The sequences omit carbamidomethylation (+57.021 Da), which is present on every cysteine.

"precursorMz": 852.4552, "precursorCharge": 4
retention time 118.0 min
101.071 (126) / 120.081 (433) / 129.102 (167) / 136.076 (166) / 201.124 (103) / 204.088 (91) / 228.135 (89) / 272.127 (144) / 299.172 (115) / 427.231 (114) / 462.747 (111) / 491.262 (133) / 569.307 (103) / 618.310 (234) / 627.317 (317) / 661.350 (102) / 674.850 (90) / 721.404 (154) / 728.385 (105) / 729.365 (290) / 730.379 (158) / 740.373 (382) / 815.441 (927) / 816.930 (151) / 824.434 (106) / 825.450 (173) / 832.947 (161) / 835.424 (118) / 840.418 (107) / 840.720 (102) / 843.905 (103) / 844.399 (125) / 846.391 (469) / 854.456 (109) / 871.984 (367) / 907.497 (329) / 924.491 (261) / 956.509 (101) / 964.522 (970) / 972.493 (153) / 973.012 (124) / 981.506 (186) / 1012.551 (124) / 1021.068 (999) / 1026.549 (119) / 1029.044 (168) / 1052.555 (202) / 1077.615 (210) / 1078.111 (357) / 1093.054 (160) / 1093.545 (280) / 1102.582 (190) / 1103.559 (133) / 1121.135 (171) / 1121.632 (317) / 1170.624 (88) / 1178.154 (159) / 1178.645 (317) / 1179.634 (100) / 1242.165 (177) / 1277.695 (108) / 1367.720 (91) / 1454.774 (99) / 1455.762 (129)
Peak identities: 815.441 y13++, 871.984 y14++ +L, 907.497 y15++ +A, 964.522 y16++ +N, 1021.068 y17++ +L, 1077.615 y18++ +L, 1121.135 y19++ +S, 1178.154 y20++ +N, 1242.165 y22++ +GA, 1277.695 y23++ +A, 569.307 b5+, 740.373 b7+ +GN, 427.231 b8++ +L, 924.491 b9+ +A, 462.747 b9++, 981.506 b10+ +G, 491.262 b10++, 1052.555 b11+ +A, 627.317 b13++ +NS, 832.947 b17++, 1012.551 y17-NH3++, 618.310 b13-H2O++, 674.850 b14-H2O++, 824.434 b17-NH3++, 201.124 internal SI, 228.135 internal NL, 299.172 internal NLA, 101.071 Q immonium, 120.081 F immonium, 1078.111 y18++ 13C, 1121.632 y19++ 13C
Proposed peptides:
#1 DRPSIGNLAGANSLLNALPEEVIQQTFNLRR	0.90
Chemical formula: C147H244N46O47
Calculated monoisotopic mass: 3405.8117 Da
Mass error: -5.9 ppm
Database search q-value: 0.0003
Precursor neutral mass: 3405.792 Da
Termini: one end was not made by the enzyme
Residues whose order the peaks leave open: D1-I5, G6-N7, P19-R31

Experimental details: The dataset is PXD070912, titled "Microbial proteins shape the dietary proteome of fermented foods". Sample details: material: tempeh; extract: SDS lysate, S-Trap tryptic peptides. Digestion was done with trypsin. Note that the data were acquired on Orbitrap Exploris 480 with HCD fragmentation.